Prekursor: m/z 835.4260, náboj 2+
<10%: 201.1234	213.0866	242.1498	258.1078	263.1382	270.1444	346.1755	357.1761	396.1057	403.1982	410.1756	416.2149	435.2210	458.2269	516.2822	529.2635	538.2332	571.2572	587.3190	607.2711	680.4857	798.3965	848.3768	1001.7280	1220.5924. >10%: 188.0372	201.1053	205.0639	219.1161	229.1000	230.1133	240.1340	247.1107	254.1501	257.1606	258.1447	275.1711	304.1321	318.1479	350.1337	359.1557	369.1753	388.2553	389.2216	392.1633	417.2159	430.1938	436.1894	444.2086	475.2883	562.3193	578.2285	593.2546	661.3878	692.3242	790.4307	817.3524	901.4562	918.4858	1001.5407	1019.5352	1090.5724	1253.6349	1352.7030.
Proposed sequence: IGM(ox)VYATQEVSSIQK
Posterior probability: 0.99
Monoisotopic mass: 1668.8393 Da
Share of listed intensity explained: 75%
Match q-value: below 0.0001
Protein: Helicase HerA central domain-containing protein (CT1915, Q8KB74)
Taxon: Chlorobaculum tepidum
Assigned peaks:
- y2, 275.1711
- y3, 388.2553
- y4, 475.2883
- y5, 562.3193
- y6, 661.3878
- y7, 790.4307
- y8, 918.4858
- y9, 1019.5352
- y10, 1090.5724
- y11, 1253.6349
- y12, 1352.7030
- b3, 318.1479
- b4, 417.2159
- y2-H2O, 257.1606
- y2-NH3, 258.1447
- y8-NH3, 901.4562
- b3-CH4SO, 254.1501
- b5-CH4SO, 516.2822
- b6-CH4SO, 587.3190
- a4, 389.2216
- internal SI, 201.1234
- internal GM(ox), 205.0639
- internal M(ox)V-CO, 219.1161
- internal TQ, 230.1133
- internal IQ, 242.1498
- internal M(ox)V, 247.1107
- internal QE, 258.1078
- internal VY, 263.1382
- internal GM(ox)V, 304.1321
- internal QEV, 357.1761
- internal TQE, 359.1557
- internal M(ox)VY, 410.1756
- internal SSIQ, 416.2149
- internal ATQE, 430.1938
- internal VYAT, 435.2210
- internal QEVS, 444.2086
- internal TQEV, 458.2269

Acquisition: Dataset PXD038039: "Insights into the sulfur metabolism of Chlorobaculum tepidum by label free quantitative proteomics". Species sampled: Chlorobaculum tepidum TLS. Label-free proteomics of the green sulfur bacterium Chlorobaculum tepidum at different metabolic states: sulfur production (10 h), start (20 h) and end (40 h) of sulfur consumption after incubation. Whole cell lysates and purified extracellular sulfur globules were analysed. Sample conditions: material: whole cell lysate; time: 20 hours post incubation. The digestion used trypsin. Fragmentation technique: HCD.